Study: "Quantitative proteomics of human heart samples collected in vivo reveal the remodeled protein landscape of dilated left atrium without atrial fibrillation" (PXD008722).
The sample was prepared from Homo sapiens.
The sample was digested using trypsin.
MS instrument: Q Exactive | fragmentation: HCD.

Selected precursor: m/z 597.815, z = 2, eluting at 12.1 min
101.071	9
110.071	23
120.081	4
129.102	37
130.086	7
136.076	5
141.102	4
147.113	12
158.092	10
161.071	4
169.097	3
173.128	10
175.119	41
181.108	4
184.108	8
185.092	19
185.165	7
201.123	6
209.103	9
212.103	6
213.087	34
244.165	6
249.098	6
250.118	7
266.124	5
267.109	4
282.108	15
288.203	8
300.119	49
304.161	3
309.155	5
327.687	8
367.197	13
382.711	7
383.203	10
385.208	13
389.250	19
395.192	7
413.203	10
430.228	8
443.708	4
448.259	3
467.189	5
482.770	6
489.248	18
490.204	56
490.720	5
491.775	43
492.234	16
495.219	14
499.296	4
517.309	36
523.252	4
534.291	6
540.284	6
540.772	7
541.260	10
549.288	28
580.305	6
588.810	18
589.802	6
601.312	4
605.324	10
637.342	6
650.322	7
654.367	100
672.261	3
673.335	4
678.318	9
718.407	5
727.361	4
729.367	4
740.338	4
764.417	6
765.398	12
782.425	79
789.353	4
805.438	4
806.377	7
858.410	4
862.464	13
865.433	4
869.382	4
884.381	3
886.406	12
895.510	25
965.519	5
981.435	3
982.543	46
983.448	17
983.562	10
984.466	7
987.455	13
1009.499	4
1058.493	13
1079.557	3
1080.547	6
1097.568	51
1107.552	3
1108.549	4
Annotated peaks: 175.119 -> y1, 288.203 -> y2, 389.250 -> y3, 517.309 -> y4, 654.367 -> y5, 327.687 -> y5(2+), 782.425 -> y6, 895.510 -> y7, 448.259 -> y7(2+), 982.543 -> y8, 491.775 -> y8(2+), 1097.568 -> y9, 549.288 -> y9(2+), 213.087 -> b2, 300.119 -> b3, 413.203 -> b4, 541.260 -> b5, 678.318 -> b6, 806.377 -> b7, 158.092 -> y1-17, 499.296 -> y4-18, 637.342 -> y5-17, 764.417 -> y6-18, 765.398 -> y6-17, 382.711 -> y6-18(2+), 383.203 -> y6-17(2+), 965.519 -> y8-17, 482.770 -> y8-18(2+), 1079.557 -> y9-18, 1080.547 -> y9-17, 540.284 -> y9-18(2+), 540.772 -> y9-17(2+), 282.108 -> b3-18, 395.192 -> b4-18, 523.252 -> b5-18, 789.353 -> b7-17, 185.092 -> a2, 385.208 -> a4, 650.322 -> a6, 588.810 -> prec-18(2+), 173.128 -> internal SL-28, 201.123 -> internal SL, 266.124 -> internal QH, 101.071 -> immonium Q, 110.071 -> immonium H
Interpretation: PDSLQHQTIR 99%
Mods: none
Molecular formula: C50H83N17O17
Theoretical neutral mass: 1193.6153 Da
Share of listed intensity explained: 65%
Backbone bonds with an ion: 9 of 9
From protein: Cadherin-13 (CDH13, P55290)
Protein positions: 504-513
Neutral mass: 1193.615 Da
Termini: one end was not made by the enzyme